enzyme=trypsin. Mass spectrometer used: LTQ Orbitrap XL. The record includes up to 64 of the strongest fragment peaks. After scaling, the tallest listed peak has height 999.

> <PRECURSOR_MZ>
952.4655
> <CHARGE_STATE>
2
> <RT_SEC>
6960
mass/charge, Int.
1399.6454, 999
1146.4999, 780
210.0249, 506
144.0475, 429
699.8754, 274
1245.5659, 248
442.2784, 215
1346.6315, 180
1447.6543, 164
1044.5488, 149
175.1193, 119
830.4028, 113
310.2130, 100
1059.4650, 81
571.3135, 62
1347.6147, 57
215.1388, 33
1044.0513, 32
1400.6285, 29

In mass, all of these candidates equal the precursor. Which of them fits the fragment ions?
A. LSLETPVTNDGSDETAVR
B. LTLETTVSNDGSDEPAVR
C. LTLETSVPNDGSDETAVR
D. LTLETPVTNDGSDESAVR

B, LTLETTVSNDGSDEPAVR.

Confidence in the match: 0.99
Peak labels: y1+ = 175.12, b2+ = 215.14, b3-H2O+ = 310.21, y4+ = 442.28, y5+ = 571.31, y8+ = 830.40, y10+ = 1059.47, y11+ = 1146.50, y12+ = 1245.57, y13+ = 1346.63, y14+ = 1447.65